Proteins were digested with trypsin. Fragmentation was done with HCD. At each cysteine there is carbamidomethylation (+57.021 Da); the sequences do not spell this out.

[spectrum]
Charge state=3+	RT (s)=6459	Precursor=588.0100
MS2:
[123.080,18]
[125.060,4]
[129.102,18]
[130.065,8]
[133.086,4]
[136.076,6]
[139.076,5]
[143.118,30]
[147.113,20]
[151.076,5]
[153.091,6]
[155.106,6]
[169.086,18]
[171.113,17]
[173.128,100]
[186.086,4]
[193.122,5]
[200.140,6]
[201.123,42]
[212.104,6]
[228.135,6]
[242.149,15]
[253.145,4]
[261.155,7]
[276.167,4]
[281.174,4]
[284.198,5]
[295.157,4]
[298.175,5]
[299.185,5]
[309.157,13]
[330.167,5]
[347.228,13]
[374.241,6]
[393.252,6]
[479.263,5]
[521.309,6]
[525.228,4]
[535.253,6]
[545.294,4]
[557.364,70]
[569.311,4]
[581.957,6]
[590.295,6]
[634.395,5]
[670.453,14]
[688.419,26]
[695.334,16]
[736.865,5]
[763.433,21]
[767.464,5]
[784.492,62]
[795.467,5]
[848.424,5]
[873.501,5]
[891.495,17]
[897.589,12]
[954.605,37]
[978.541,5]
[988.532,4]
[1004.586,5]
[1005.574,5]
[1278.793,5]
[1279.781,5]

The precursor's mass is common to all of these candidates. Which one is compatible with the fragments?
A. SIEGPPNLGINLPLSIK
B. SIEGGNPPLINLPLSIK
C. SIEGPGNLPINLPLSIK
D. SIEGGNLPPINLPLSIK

A; SIEGPPNLGINLPLSIK. Matched b and y ions stand at 13 for A, 10 for B, 11 for C and 10 for D.

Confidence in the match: 99%
Annotation: 173.128 -> a(2), 557.364 -> y(5), 784.492 -> y(7), 201.123 -> b(2), 954.605 -> y(9), 143.118 -> int LG-CO, 688.419 -> y(13)²⁺, 147.113 -> y(1), 129.102 -> y(1)-H2O, 171.113 -> int LG, 695.334 -> b(7), 670.453 -> y(6), 347.228 -> y(3), 309.157 -> int PPN, 897.589 -> y(8), 200.140 -> int NL-CO, 212.104 -> int PN, 228.135 -> int NL, 848.424 -> b(9)-NH3, 479.263 -> int PPNLG, 330.167 -> b(3), 978.541 -> b(10), 284.198 -> int LGI, 298.175 -> int PLS, 1278.793 -> y(12), 767.464 -> y(7)-NH3